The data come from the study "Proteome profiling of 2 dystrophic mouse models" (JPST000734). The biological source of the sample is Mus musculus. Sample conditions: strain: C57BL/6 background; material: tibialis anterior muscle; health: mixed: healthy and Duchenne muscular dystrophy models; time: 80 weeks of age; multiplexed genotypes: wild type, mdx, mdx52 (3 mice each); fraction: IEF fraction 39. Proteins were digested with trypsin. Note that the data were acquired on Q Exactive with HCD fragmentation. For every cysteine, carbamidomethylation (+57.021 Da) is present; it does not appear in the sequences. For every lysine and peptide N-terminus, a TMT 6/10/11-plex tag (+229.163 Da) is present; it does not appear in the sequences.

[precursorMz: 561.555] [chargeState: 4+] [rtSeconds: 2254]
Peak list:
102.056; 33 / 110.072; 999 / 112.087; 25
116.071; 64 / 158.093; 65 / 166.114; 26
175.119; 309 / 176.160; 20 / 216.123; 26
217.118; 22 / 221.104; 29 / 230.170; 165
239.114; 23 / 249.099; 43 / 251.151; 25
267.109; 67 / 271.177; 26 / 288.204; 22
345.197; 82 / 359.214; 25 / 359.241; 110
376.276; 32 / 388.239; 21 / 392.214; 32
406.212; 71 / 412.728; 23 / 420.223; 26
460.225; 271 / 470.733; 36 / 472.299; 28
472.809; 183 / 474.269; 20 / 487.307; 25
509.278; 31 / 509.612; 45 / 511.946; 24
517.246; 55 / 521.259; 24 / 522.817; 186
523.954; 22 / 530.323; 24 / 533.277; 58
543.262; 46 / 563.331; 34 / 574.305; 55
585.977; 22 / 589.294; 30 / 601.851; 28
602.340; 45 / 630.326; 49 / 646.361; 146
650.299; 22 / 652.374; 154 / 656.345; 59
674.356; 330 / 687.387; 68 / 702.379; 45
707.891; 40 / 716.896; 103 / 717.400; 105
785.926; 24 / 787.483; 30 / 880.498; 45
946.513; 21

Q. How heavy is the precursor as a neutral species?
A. The m/z less the proton mass (1.00728), all multiplied by 4, is 2242.191 Da.

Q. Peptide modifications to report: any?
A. Yes, list methylation on E8.

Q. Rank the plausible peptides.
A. DDTLHETE(me)DVKEAIR (confidence 0.85)

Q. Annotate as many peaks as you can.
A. 110.07 is imm(H) | 674.36 is b4 | 175.12 is y1 | 460.23 is b2 | 472.81 is y6^2 | 230.17 is intact tag | 652.37 is y9^2 | 646.36 is a4 | 359.24 is y3 | 717.40 is y10^2 iso1 | 716.90 is y10^2 | 345.20 is b1 | 406.21 is b5^2 | 267.11 is int. HE | 158.09 is y1-NH3 | 656.35 is b4-H2O | 533.28 is a3 | 543.26 is b3-H2O | 249.10 is int. HE-H2O | 707.89 is y10-H2O^2 | 470.73 is b6^2 | 102.06 is imm(E) | 601.85 is y8^2 | 271.18 is y2-NH3 | 112.09 is imm(R-NH3) | 251.15 is int. LH | 487.31 is int. KE | 521.26 is b7^2 | 530.32 is y7^2 | 239.11 is int. HE-CO | 585.98 is b11^3 | 650.30 is b9^2 | 288.20 is y2 | 523.95 is y11^3

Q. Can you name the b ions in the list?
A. b1, b2, b4, b5, b6, b7, b9 and b11.